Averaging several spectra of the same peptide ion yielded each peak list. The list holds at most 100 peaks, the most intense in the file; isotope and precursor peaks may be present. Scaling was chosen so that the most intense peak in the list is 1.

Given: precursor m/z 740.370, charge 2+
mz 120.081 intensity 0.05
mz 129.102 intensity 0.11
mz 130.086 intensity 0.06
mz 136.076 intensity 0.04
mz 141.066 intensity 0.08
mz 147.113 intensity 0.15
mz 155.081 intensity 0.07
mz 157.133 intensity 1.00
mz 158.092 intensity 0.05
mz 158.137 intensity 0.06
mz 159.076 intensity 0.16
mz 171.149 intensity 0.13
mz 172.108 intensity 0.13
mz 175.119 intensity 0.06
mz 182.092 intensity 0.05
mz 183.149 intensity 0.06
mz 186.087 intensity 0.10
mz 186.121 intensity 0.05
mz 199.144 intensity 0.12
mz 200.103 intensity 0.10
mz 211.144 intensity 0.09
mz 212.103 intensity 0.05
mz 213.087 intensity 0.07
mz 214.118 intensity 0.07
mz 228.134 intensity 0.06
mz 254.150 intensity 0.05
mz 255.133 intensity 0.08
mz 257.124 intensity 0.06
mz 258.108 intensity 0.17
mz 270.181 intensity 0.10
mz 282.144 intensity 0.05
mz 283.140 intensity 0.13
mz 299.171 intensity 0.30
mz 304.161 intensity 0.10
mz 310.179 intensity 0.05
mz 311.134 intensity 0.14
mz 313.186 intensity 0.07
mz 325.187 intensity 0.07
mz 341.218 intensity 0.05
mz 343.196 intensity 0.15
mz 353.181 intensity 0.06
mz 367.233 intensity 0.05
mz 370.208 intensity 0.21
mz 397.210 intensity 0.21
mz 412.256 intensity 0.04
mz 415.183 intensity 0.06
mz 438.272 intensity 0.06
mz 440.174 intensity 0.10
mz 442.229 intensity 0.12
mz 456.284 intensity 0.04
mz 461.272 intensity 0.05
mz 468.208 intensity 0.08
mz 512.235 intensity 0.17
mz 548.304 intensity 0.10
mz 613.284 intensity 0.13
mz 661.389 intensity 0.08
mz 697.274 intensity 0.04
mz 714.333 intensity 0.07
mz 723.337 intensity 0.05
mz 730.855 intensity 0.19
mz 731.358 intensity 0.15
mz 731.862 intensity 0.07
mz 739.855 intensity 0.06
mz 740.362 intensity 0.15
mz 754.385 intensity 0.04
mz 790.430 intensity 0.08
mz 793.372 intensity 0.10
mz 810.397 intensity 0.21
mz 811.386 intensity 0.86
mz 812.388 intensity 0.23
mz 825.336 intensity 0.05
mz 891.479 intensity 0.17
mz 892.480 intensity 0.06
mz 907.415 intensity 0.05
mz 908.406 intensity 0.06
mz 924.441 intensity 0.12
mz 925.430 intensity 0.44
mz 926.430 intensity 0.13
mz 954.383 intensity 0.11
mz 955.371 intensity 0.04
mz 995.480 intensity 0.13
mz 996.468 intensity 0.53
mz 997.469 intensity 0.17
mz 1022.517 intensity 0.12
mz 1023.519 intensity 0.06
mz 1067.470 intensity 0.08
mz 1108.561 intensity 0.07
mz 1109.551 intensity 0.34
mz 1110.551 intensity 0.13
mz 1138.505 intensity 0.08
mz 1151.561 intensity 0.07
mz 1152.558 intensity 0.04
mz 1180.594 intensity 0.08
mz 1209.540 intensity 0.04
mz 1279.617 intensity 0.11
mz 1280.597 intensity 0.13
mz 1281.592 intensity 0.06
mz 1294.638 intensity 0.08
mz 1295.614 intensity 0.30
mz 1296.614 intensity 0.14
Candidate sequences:
#1 AIN[Deamidated]ALANPTTN[Deamidated]SYK - 99%
Modified residues: deamidation on N3 and deamidation on N11 | Calculated monoisotopic mass: 1478.7253 Da | Residues the ladder does not order: A1-I2
Matched peaks:
129.102	y1-H2O
130.086	y1-NH3
136.076	imm Y
147.113	y1
157.133	a2
158.092	internal AN-CO
158.137	a2 M+1
186.087	internal AN
212.103	internal NP
282.144	b3-H2O
283.140	internal ANP
299.171	internal LAN
310.179	y2
353.181	b4-H2O
370.208	internal ALAN
397.210	y3
415.183	internal PTTN[Deamidated]
512.235	y4
613.284	y5
714.333	y6
740.362	precursor 2+
793.372	y7-H2O
811.386	y7
812.388	y7 M+1
907.415	y8-H2O
908.406	y8-NH3
925.430	y8
926.430	y8 M+1
996.468	y9
997.469	y9 M+1
1109.551	y10
1110.551	y10 M+1
1180.594	y11
1295.614	y12
1296.614	y12 M+1

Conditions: Organism: Escherichia coli. Frag. method: HCD.